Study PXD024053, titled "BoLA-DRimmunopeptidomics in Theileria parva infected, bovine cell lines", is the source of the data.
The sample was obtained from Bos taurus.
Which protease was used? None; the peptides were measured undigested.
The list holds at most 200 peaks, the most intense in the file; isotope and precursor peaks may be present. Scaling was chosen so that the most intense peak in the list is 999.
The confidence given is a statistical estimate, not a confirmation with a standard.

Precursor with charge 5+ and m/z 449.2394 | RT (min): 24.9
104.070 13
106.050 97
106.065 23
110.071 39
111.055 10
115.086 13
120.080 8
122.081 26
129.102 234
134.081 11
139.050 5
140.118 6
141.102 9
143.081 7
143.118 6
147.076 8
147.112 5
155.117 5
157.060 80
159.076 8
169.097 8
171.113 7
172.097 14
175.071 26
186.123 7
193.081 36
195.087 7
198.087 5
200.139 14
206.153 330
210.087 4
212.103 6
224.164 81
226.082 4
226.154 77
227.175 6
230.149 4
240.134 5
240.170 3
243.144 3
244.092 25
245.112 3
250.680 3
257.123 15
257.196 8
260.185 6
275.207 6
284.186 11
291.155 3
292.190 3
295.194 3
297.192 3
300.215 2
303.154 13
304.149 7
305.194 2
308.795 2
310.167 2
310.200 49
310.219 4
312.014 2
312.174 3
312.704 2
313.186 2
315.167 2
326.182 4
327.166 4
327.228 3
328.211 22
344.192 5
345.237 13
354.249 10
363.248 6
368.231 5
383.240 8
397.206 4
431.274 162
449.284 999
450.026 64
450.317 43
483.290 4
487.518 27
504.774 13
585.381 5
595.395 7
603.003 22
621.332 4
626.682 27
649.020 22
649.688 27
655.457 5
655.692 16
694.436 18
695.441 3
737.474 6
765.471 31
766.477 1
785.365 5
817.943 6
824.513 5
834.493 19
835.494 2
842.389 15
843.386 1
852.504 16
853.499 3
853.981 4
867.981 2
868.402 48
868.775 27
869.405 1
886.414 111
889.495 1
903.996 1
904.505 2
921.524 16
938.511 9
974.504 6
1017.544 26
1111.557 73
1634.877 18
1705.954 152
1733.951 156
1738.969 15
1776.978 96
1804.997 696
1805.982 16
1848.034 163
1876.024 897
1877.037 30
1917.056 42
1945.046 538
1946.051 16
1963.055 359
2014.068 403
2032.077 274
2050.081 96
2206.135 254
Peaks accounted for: 106.050 is y_1 | 193.081 is y_2 | 195.087 is b_2 | 785.365 is b_7 | 886.414 is b_8 | 1111.557 is b_10 | 1634.877 is b_15 | 817.943 is b_15(2+) | 1733.951 is b_16 | 1804.997 is b_17 | 1876.024 is b_18 | 938.511 is b_18(2+) | 1963.055 is b_19 | 2050.081 is b_20 | 175.071 is y_2-H2O | 868.402 is b_8-H2O | 1945.046 is b_19-H2O | 2032.077 is b_20-H2O | 1705.954 is a_16 | 1848.034 is a_18 | 115.086 is int AA-CO | 143.081 is int AA | 143.118 is int AV-CO | 159.076 is int GT | 171.113 is int AV | 226.154 is int PK | 313.186 is int AAVA | 354.249 is int KPK | 110.071 is imm(H) | 120.080 is imm(F) | 869.405 is b_8-H2O 13C | 1877.037 is b_18 13C | 1946.051 is b_19-H2O 13C
Ranking:
1. HGFREGTTPKPKRAAVAASSSS (prob. 90%)
PTMs: none
Calculated monoisotopic mass: 2241.1614 Da
Error: -0.4 ppm
Matched intensity: 52%
Cleavages seen: 11 of 21
Precursor neutral mass: 2241.161 Da